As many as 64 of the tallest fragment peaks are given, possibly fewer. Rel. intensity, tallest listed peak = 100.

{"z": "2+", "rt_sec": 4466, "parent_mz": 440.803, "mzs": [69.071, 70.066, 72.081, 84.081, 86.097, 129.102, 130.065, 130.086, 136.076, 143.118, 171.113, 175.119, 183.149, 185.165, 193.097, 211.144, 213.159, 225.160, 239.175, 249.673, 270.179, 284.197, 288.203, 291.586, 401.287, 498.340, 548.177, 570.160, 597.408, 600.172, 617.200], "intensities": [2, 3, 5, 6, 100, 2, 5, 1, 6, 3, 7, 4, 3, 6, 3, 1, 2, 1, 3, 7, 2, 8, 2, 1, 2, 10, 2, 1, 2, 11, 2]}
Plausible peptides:
- LGIVPILR, 0.80
- IGIVPILR, 0.15
Marked peaks, assuming the first: 175.12 is y1 | 288.20 is y2 | 401.29 is y3 | 498.34 is y4 | 249.67 is y4++ | 597.41 is y5 | 171.11 is b2 | 284.20 is b3 | 143.12 is a2 | 183.15 is int PI-CO | 185.17 is int IV-CO | 211.14 is int PI | 213.16 is int IV | 270.18 is int GIV | 70.07 is Imm-P | 72.08 is Imm-V | 86.10 is Imm-L/I

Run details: organism=Priestia megaterium NBRC 15308 = ATCC 14581. Sample details: strain: NBRC 15308 (ATCC 14581). The digest was prepared with trypsin. The mass spectrometer was Q Exactive.